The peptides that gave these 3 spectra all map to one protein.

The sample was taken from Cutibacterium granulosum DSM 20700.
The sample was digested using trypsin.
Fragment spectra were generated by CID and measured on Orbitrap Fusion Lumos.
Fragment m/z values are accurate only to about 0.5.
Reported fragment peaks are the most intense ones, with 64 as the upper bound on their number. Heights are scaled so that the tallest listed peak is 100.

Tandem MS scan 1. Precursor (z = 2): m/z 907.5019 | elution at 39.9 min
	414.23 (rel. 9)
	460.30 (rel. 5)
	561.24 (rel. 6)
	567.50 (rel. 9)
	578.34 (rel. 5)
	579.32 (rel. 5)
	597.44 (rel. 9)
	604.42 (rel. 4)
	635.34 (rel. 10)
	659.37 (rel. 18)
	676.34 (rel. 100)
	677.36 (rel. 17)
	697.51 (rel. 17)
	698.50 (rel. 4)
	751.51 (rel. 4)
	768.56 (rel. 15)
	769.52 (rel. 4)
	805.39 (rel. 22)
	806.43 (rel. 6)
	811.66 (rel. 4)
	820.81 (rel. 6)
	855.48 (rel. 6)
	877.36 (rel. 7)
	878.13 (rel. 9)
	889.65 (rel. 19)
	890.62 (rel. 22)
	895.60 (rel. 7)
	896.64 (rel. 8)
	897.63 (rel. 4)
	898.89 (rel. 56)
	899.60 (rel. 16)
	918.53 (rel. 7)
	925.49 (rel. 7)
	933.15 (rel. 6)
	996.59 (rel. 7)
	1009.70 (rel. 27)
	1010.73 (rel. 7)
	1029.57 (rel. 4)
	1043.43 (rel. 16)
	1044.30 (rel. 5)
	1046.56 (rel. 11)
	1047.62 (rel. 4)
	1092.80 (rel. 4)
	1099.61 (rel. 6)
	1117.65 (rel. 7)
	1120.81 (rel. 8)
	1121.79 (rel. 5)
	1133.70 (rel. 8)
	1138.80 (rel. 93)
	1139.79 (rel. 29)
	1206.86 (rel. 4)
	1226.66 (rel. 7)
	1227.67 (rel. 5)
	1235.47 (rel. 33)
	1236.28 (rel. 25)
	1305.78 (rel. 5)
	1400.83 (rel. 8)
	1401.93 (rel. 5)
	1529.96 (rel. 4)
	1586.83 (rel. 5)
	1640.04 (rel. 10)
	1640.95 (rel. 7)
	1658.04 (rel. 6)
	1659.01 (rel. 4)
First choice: RQEFDEIKAPLVGGVR
Match confidence: confident, 99%
Fragment assignments:
676.34	b5
1138.80	y11
898.89	parent-H2O++
1139.79	y11 isotope
1009.70	y10
805.39	b6
890.62	a7
659.37	b5-NH3
677.36	b5 isotope
697.51	y7
768.56	y8
1046.56	b8
1640.04	b15
414.23	b3
1120.81	y11-H2O
1400.83	y13
896.64	y9
1117.65	b9
1010.73	y10 isotope
918.53	b7
806.43	b6 isotope
561.24	b4
1658.04	y15
1099.61	b9-H2O
1401.93	y13 isotope
769.52	y8 isotope
1659.01	y15 isotope
751.51	y8-NH3
897.63	y9 isotope
1029.57	b8-NH3
1047.62	b8 isotope
1529.96	y14
698.50	y7 isotope

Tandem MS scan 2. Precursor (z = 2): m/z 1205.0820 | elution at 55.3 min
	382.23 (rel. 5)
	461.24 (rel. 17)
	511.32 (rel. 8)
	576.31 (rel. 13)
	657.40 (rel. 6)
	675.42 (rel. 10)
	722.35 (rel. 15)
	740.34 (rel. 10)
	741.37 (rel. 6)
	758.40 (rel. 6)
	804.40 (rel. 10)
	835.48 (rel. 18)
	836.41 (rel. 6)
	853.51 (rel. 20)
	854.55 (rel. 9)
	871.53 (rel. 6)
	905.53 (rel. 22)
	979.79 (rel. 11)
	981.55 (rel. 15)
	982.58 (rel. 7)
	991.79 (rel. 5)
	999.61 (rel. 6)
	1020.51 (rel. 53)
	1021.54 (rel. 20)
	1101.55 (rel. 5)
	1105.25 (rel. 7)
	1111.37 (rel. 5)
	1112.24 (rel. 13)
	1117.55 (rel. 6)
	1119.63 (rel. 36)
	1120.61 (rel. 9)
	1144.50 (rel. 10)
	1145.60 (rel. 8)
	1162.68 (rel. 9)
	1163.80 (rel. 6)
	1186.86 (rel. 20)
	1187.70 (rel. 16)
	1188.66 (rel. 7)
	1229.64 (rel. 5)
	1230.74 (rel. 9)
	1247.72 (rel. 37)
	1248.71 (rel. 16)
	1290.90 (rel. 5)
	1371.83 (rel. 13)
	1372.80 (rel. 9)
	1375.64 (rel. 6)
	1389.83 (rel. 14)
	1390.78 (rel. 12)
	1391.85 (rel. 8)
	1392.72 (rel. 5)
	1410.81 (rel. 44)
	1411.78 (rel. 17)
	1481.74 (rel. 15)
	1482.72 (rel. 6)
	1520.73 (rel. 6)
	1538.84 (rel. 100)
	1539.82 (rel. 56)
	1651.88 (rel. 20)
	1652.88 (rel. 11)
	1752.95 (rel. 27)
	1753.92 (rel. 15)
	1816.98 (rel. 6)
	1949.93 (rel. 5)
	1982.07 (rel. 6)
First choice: EAGGITQTIGAYQVDTEVDGQTR
Match confidence: confident, 99%
Fragment assignments:
1538.84	y14
1539.82	y14 isotope
1020.51	y9
1410.81	y12
1247.72	y11
1119.63	y10
1752.95	y16
905.53	y8
1651.88	y15
853.51	b9-H2O
1021.54	y9 isotope
1411.78	y12 isotope
461.24	y4
1248.71	y11 isotope
981.55	b11-H2O
1753.92	y16 isotope
1481.74	y13
1389.83	b14
576.31	y5
1371.83	b14-H2O
1390.78	b14 isotope
1652.88	y15 isotope
740.34	b8-H2O
675.42	y6
804.40	y7
1120.61	y10 isotope
1162.68	b12
1230.74	y11-NH3
511.32	b6-H2O
1105.25	y21++
1982.07	y18
758.40	b8
871.53	b9
999.61	b11
1816.98	b18-NH3
1520.73	y14-H2O
1163.80	b12 isotope
1482.72	y13 isotope
991.79	y18++
1101.55	y10-H2O
1229.64	y11-H2O
1290.90	b13

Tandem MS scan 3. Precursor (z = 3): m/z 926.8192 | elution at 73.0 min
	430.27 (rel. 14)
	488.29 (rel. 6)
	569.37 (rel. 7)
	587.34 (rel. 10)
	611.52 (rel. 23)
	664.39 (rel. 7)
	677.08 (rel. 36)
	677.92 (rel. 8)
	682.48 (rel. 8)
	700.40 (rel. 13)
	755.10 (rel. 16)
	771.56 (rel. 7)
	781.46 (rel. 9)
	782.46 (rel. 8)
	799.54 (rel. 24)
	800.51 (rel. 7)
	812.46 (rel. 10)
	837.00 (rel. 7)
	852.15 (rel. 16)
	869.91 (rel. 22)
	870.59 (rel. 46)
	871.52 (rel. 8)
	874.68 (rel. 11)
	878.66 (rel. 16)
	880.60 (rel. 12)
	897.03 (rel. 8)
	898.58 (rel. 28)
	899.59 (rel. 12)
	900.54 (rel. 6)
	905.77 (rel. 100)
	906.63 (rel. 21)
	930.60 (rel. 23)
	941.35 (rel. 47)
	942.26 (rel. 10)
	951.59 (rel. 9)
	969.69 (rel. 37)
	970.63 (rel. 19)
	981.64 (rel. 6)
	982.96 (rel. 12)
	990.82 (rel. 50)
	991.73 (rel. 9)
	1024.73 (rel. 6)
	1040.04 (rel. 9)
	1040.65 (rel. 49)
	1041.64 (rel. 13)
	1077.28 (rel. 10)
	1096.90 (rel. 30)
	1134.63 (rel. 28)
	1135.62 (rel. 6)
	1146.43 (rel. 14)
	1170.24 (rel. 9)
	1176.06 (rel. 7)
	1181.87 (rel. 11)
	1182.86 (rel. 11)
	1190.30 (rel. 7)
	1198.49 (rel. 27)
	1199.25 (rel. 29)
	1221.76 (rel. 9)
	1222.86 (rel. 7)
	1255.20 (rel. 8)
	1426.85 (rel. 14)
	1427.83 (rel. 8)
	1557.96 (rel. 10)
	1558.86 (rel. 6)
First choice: STDIAVLVVAADDGVMPQTIEALNHAK
Match confidence: confident, 99%
Fragment assignments:
905.77	y17++
990.82	y19++
1040.65	b11
941.35	y18++
969.69	b10
677.08	y12++
1096.90	y21++
898.58	b9
799.54	b8
611.52	y11++
869.91	y16++
970.63	b10 isotope
755.10	y14++
1426.85	b15
1146.43	y22++
1041.64	b11 isotope
700.40	b7
880.60	b9-H2O
899.59	b9 isotope
1181.87	y23++
1557.96	b16
812.46	y15++
587.34	b6
781.46	b8-H2O
951.59	b10-H2O
1040.04	y20++
1221.76	y11
782.46	y7
682.48	b7-H2O
1427.83	b15 isotope
771.56	a8
664.39	b14++
800.51	b8 isotope
569.37	b6-H2O
1222.86	y11 isotope
1558.86	b16 isotope
488.29	b5
981.64	y19-H2O++

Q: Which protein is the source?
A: Translation initiation factor IF-2 (infB, U1F7V0).

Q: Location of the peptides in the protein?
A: RQEFDEIKAPLVGGVR (381-396), EAGGITQTIGAYQVDTEVDGQTR (523-545), STDIAVLVVAADDGVMPQTIEALNHAK (568-594).

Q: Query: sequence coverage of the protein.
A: Coverage 7% (66/998 residues).